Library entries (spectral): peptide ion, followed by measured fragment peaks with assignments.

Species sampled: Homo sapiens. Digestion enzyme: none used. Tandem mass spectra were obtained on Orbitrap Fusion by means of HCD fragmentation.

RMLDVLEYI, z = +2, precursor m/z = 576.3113
84.044[2] "imm. E-H2O"
84.081[2]
86.096[18] "imm. L/I"
87.044[2]
89.059[2]
95.272[2]
102.055[5] "imm. E"
119.049[2]
120.081[3]
129.102[4]
132.102[14] "y1+"
133.086[2]
136.075[61] "imm. Y"
136.082[1]
157.133[2]
173.478[2]
173.488[1]
185.128[1]
243.127[2]
247.108[2]
249.160[3]
265.119[2]
271.123[2] "b2-NH3+"
278.139[1]
295.165[31] "y2+"
355.070[2]
373.239[1] "a3+"
401.233[2] "b3+"
406.197[2] "y3-H2O+"
424.208[3] "y3+"
429.231[8] "b7++"
444.275[3]
496.768[1]
499.234[9] "b4-NH3+"
510.763[16] "b8++"
516.260[28] "b4+"
527.981[1]
537.086[1]
537.293[2] "y4+"
542.208[1]
546.804[2]
549.920[1]
554.578[1]
555.065[1]
559.333[1]
561.697[1]
567.306[4] "parent-H2O++"
574.677[2]
578.429[2]
580.573[2]
587.332[2] "a5+"
598.304[2] "b5-NH3+"
602.542[1]
614.346[2]
615.328[20] "b5+"
683.393[1]
700.417[8] "a6+"
728.412[25] "b6+"
812.434[2]
829.460[17] "a7+"
840.428[1] "b7-NH3+"
857.454[100] "b7+"
992.520[4] "a8+"
1020.517[24] "b8+"
Conf.: 0.99

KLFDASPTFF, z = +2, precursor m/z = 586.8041
84.081[8] "imm. K-NH3"
86.096[6] "imm. L/I"
103.054[2]
110.071[1]
120.081[100] "imm. F"
129.102[8]
136.076[3]
143.118[1]
166.086[38] "y1+"
171.113[3] "internal-PT-CO"
173.480[5]
181.097[4] "internal-PT-H2O"
197.165[1]
199.108[2] "internal-PT"
214.191[1] "a2+"
221.129[3] "internal-TF-CO"
231.149[2]
233.165[6] "internal-LF-CO"
242.187[2] "b2+"
249.123[2] "internal-TF"
261.160[2] "internal-LF"
263.102[2] "internal-FD"
268.129[2]
281.150[2]
313.155[21] "y2+"
334.140[2] "internal-FDA"
340.006[2]
371.047[79]
371.243[2] "b3-H2O+"
389.255[4] "b3+"
421.172[2] "internal-FDAS"
421.725[2] "b8-H2O++"
430.728[2] "b8++"
458.277[2]
481.262[2]
490.265[2]
492.965[1]
495.258[16] "b9-H2O++"
504.266[6] "b9++"
510.170[2]
511.255[10] "y4+"
527.355[3]
551.153[2]
568.494[3]
575.319[11] "b5+"
577.799[8] "parent-H2O++"
594.190[2]
594.754[1]
598.287[7] "y5+"
601.260[1]
619.271[2]
624.252[2]
632.950[2]
634.356[3] "a6+"
644.341[4] "b6-H2O+"
655.030[1]
662.352[22] "b6+"
816.428[1]
832.457[2] "a8+"
842.440[25] "b8-H2O+"
860.451[37] "b8+"
912.457[3]
989.509[2] "b9-H2O+"
1007.519[44] "b9+"
Conf.: 0.99